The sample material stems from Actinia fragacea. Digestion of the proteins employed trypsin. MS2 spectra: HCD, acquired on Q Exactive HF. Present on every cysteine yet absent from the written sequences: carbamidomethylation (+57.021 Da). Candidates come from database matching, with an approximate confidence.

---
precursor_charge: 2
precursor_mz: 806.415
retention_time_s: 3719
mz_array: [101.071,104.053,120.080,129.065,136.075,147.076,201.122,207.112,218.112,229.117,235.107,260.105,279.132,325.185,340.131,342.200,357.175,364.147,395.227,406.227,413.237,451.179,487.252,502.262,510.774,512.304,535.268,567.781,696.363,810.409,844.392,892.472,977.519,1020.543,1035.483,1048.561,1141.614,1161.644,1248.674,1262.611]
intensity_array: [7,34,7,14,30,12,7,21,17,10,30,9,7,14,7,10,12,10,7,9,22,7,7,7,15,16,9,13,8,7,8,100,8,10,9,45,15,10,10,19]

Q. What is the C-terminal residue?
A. K (lysine).

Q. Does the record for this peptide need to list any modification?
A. The answer is no.

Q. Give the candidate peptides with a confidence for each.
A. YAESLGVPFLETSAK (0.99)

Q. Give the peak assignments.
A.
y8: 892.472
y10: 1048.561
Imm-Y: 136.075
b2: 235.107
a2: 207.112
y12: 1248.674
y11: 1161.644
b3: 364.147
y4: 406.227
y5: 535.268
b4: 451.179
Imm-F: 120.080
y2-17: 201.122
int. PFLE: 487.252

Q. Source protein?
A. Ras-related protein Rab-1A (LOC116302738, A0A6P8ILU8, Actinia tenebrosa), residues 142 to 156.

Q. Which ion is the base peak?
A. The identity of the m/z 892.472 peak is y8: the last 8 residues (PFLETSAK), charge 1+.

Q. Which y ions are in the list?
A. y4, y5, y8, y10, y11 and y12.

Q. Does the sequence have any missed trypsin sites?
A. Count: 0.